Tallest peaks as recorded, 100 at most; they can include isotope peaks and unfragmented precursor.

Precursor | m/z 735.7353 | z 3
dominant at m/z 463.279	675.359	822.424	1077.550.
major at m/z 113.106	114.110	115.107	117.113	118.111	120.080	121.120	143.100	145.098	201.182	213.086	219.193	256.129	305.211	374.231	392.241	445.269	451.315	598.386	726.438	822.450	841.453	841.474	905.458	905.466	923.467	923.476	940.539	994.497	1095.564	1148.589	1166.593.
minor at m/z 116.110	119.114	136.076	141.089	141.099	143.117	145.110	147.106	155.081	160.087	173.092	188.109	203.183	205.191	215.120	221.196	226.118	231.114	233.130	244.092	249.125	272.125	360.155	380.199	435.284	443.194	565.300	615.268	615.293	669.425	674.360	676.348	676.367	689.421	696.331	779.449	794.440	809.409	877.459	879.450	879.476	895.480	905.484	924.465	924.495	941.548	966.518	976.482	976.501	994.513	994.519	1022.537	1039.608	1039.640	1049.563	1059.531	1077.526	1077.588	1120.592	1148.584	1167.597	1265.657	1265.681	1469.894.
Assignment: (itraq8)-SAPDFTATAVVDGAFK(itraq8) (prob. 0.99)
Elemental formula: C86[13C]14H157N23[15N]2O30
Mass error: -4.4 ppm
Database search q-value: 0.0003
Protein match: Peroxiredoxin-2 (Prdx2, Q61171)
Protein positions: 11-26
Precursor neutral mass: 2204.184 Da
Residues the ladder does not order: P3-D4
Fragment matches: 113.106 (tag reporter) | 114.110 (tag reporter) | 115.107 (tag reporter) | 116.110 (tag reporter) | 117.113 (tag reporter) | 118.111 (tag reporter) | 119.114 (tag reporter) | 121.120 (tag reporter) | 145.098 (int(TA-CO)) | 155.081 (int(TA-H2O)) | 173.092 (int(TA)) | 213.086 (int(PD)) | 231.114 (int(FT-H2O)) | 244.092 (int(DGA)) | 249.125 (int(FT)) | 272.125 (int(VDG)) | 305.211 (whole tag) | 360.155 (int(PDF)) | 392.241 (b1) | 435.284 (a2) | 445.269 (b2-H2O) | 451.315 (y1) | 463.279 (b2) | 598.386 (y2) | 669.425 (y3) | 675.359 (b4) | 676.367 (b4 isotope) | 726.438 (y4) | 822.424 (b5) | 841.474 (y5) | 895.480 (a6) | 905.466 (b6-H2O) | 923.476 (b6) | 940.539 (y6) | 941.548 (y6 isotope) | 966.518 (a7) | 976.501 (b7-H2O) | 994.513 (b7) | 1039.608 (y7) | 1077.550 (b8-H2O) | 1095.564 (b8) | 1148.589 (b9-H2O) | 1166.593 (b9) | 1167.597 (b9 isotope) | 1265.657 (b10) | 1265.681 (y10-NH3)

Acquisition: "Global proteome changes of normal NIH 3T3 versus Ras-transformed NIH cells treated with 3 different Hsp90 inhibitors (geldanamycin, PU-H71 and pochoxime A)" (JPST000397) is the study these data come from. Derived from Mus musculus. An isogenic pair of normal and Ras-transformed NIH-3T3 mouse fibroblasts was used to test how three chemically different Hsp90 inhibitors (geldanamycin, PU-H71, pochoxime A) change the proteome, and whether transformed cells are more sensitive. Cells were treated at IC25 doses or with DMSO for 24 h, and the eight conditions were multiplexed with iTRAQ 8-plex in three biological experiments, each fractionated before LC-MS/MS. Sample details: material: cultured fibroblast cells; time: 24 h treatment; medium: DMEM with 10% fetal bovine serum; mixed in run: normal NIH-3T3 and Ras-transformed NIH-3T3 cells treated with vehicle (DMSO), geldanamycin, PU-H71 or pochoxime A. Digested with trypsin. The mass spectrometer was TripleTOF 5600.